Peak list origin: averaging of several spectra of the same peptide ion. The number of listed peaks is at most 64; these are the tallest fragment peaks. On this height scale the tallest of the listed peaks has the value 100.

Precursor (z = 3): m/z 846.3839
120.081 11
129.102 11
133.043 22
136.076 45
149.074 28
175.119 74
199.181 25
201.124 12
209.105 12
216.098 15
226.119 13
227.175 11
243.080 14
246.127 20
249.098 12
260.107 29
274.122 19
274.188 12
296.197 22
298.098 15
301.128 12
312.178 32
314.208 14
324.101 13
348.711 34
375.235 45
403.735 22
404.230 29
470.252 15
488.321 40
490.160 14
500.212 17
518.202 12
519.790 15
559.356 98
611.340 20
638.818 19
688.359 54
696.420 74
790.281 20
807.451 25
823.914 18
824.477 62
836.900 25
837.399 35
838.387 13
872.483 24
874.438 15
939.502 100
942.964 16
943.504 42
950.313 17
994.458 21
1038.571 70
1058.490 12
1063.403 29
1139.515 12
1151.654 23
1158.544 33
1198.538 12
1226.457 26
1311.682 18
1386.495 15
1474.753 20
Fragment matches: 133.043 = immonium C(cam), 136.076 = immonium Y, 175.119 = y(1), 201.124 = int(TV), 209.105 = int(HA), 243.080 = b(2)-NH3, 246.127 = int(C[Carbamidomethyl]I-CO), 260.107 = b(2), 274.122 = int(C[Carbamidomethyl]I), 274.188 = y(2), 296.197 = int(ITV-H2O), 298.098 = int(HC[Carbamidomethyl]), 301.128 = int(YH), 314.208 = int(ITV), 324.101 = int(YC[Carbamidomethyl]), 348.711 = y(6)++, 375.235 = y(3), 403.735 = y(7)-H2O++, 404.230 = y(7)-NH3++, 470.252 = y(8)++, 488.321 = y(4), 490.160 = b(4), 519.790 = y(9)++, 559.356 = y(5), 696.420 = y(6), 790.281 = b(6), 807.451 = y(7)-NH3, 824.477 = y(7), 874.438 = y(14)++, 939.502 = y(8), 942.964 = y(15)++, 950.313 = b(7), 1038.571 = y(9), 1063.403 = b(8), 1139.515 = y(18)++, 1151.654 = y(10), 1226.457 = b(9), 1311.682 = y(11), 1386.495 = b(10), 1474.753 = y(12)
Hits:
- MQDDYHC[Carbamidomethyl]IYC[Carbamidomethyl]IVDQHAITVR [almost certain]
Intensity explained: 70%; Organism: Escherichia coli; Order not shown by the fragments: M1-Q2

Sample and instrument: The sample was obtained from Escherichia coli. Tandem mass spectra were obtained by HCD.